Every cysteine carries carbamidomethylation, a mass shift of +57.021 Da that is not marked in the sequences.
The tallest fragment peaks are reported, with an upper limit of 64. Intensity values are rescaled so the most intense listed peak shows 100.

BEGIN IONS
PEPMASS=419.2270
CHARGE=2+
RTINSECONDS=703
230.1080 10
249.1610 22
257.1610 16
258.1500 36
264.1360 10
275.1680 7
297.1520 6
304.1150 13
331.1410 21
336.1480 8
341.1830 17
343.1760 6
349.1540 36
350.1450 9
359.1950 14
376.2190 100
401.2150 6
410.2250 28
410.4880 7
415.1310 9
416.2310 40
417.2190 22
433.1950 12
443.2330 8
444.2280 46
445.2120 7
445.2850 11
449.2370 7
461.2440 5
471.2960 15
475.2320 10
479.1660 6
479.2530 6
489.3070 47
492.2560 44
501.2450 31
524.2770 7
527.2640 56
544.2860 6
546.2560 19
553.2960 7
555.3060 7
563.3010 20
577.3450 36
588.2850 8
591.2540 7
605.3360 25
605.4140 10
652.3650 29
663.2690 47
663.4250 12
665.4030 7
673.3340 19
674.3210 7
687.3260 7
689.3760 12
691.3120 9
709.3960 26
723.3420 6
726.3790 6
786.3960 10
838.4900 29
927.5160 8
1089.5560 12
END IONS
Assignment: QGYITQK
Assignment confidence: 99%
Molecular formula: C37H60N10O12
Error: +0.3 ppm
Share of listed intensity explained: 41%
Bond coverage: 5 of 6
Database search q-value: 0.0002
Source protein: TonB-dependent receptor (Fjoh_3901, A5FD15)
Protein's organism: Flavobacterium johnsoniae
Neutral mass: 836.439 Da
Fragment ions: 257.1610: y2-H2O+, 258.1500: y2-NH3+, 275.1680: y2+, 331.1410: b3-H2O+, 349.1540: b3+, 359.1950: y3-NH3+, 376.2190: y3+, 410.2250: precursor-H2O++, 444.2280: b4-H2O+, 445.2120: b4-NH3+, 471.2960: y4-H2O+, 489.3070: y4+, 546.2560: b5-NH3+, 652.3650: y5+, 673.3340: b6-H2O+, 674.3210: b6-NH3+, 709.3960: y6+

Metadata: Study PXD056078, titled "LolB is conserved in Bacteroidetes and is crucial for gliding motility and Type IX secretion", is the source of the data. Sample: Flavobacterium johnsoniae. The protease here was trypsin. Note that the instrument was timsTOF Pro.